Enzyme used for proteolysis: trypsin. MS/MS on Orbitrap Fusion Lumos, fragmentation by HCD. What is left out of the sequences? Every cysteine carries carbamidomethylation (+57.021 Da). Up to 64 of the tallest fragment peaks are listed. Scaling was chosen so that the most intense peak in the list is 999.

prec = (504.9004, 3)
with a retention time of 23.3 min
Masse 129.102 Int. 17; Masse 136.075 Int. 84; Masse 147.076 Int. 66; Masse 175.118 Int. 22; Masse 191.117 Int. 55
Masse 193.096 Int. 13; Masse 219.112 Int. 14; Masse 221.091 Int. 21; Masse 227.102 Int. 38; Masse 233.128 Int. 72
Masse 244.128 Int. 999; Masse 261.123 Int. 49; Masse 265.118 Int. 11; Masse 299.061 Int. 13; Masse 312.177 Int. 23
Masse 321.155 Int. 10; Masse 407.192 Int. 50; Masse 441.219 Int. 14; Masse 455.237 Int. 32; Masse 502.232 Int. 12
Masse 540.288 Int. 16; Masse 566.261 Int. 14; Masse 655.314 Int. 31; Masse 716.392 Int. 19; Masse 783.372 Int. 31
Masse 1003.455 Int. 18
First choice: AFYGAGYQDVEHR (confidence 0.99)
Calculated mass: 1511.6793 Da
Precursor error: +0.0 ppm
Explained intensity: 19%
Bonds covered: 9 of 12
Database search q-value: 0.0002
Observed mass: 1511.679 Da
Peak assignments: Imm-Y = 136.075; y1 = 175.118; a2 = 191.117; b2 = 219.112; y2 = 312.177; y3 = 441.219; y8 2+ = 502.232; y4 = 540.288; y10 2+ = 566.261; y5 = 655.314; y6 = 783.372; y8 = 1003.455